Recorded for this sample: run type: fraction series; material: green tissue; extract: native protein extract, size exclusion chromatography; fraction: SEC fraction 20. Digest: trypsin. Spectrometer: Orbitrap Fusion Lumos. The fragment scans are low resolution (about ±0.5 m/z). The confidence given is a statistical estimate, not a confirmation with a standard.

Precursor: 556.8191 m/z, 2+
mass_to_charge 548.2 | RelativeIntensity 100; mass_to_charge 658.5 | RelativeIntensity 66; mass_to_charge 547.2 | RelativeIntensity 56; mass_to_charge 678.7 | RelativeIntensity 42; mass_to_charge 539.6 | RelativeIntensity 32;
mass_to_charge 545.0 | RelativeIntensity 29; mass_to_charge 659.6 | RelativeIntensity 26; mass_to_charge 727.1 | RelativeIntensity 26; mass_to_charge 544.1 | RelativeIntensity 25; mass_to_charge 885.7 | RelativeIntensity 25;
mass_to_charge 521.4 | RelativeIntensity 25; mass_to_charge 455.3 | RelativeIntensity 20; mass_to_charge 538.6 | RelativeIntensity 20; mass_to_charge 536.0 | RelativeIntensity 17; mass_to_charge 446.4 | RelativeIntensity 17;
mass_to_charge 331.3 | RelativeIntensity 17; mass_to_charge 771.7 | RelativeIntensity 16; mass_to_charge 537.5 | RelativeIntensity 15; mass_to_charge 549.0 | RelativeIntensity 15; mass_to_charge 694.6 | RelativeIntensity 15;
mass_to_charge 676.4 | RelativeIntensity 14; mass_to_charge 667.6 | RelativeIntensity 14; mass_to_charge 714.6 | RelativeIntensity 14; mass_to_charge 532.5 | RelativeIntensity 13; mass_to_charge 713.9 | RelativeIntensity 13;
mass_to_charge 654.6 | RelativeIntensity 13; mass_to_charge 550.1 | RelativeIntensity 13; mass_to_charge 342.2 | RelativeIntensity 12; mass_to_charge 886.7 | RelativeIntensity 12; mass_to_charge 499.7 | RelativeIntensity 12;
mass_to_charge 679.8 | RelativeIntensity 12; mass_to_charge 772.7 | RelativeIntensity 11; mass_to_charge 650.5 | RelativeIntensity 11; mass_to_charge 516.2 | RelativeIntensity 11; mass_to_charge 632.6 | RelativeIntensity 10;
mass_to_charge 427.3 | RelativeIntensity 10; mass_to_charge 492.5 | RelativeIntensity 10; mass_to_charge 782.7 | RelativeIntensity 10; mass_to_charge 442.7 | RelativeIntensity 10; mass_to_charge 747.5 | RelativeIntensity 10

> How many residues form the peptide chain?
Length: 10 residues.

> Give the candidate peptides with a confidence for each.
INNIVLDPSK (confidence 99%)

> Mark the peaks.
[(331.3, "y(3)"), (342.2, "b(3)"), (427.3, "a(4)"), (446.4, "y(4)"), (455.3, "b(4)"), (548.2, "precursor-H2O 2+"), (650.5, "b(6)-NH3"), (658.5, "y(6)"), (659.6, "y(6) isotope"), (667.6, "b(6)"), (771.7, "y(7)"), (782.7, "b(7)"), (885.7, "y(8)"), (886.7, "y(8) isotope")]

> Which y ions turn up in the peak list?
y3, y4, y6, y7 and y8.

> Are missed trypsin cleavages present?
Zero.

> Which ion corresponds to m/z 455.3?
At m/z 455.3 the ion is b(4), which denotes the first 4 residues (INNI), charge 1+.

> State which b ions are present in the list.
b3, b4, b6 and b7.